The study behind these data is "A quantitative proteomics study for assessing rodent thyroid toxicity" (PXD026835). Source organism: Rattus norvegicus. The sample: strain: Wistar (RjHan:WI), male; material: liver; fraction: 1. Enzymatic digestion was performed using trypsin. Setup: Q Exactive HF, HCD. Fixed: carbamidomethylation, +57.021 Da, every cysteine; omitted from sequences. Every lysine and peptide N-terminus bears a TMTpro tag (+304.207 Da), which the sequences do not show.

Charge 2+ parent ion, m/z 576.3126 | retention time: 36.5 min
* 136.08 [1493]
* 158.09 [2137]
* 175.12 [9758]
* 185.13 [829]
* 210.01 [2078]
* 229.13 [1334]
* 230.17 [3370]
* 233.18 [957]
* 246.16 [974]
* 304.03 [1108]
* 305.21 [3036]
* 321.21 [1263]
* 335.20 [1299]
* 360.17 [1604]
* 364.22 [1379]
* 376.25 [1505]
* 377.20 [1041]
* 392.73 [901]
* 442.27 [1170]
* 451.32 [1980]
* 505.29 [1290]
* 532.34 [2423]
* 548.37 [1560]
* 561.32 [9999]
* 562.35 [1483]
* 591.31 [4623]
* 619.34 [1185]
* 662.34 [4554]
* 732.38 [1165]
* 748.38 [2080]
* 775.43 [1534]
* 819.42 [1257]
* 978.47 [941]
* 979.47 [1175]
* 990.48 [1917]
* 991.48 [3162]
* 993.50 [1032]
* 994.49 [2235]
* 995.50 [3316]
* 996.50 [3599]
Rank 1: GNDAIMAR [confident]
Theoretical neutral mass: 1150.6089 Da; Intensity explained: 46%; Backbone bonds with an ion: 5 of 7; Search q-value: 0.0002; Taxon: Rattus norvegicus
Fragment ions: 561.32 -> y_5; 175.12 -> y_1; 591.31 -> b_3; 662.34 -> b_4; 305.21 -> whole tag; 158.09 -> y_1-NH3; 360.17 -> y_3-NH3; 775.43 -> b_5; 229.13 -> y_2-NH3; 377.20 -> y_3; 246.16 -> y_2; 185.13 -> int AI